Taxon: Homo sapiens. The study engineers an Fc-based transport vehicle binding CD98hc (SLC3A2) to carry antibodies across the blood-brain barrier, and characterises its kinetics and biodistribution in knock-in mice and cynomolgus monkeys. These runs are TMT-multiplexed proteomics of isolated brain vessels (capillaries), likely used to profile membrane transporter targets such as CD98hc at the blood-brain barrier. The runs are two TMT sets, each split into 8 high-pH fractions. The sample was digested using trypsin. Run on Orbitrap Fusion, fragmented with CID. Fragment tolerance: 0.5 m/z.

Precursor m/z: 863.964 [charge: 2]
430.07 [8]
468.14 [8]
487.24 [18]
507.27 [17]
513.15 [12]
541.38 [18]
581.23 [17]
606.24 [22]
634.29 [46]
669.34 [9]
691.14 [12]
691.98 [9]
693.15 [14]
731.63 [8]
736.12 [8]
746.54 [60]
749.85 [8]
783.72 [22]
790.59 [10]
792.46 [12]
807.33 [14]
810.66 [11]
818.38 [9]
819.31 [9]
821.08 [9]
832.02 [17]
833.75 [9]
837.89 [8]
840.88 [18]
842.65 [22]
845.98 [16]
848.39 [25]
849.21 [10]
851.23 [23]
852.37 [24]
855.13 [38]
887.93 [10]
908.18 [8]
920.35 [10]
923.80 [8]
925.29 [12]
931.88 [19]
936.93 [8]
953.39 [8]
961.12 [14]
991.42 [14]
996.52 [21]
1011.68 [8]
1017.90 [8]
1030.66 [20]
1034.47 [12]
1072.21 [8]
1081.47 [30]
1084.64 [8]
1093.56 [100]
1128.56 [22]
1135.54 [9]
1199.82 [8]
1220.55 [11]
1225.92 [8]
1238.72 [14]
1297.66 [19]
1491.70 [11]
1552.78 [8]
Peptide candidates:
1) [TMT6plex]-AEGFPPPAIEWQR | 90%
PTMs: a TMT 6/10/11-plex tag on the N-terminus
Share of listed intensity explained: 29%
Backbone bonds with an ion: 5 of 12
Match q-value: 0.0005
Organism: Homo sapiens
Measured neutral mass: 1725.913 Da
Ions assigned: 1093.56 -> y9 | 634.29 -> b4 | 855.13 -> precursor-H2O++ | 606.24 -> a4 | 996.52 -> y8 or b8 | 1297.66 -> y11 | 487.24 -> b3 | 1238.72 -> b10 | 1220.55 -> b10-H2O | 1552.78 -> b12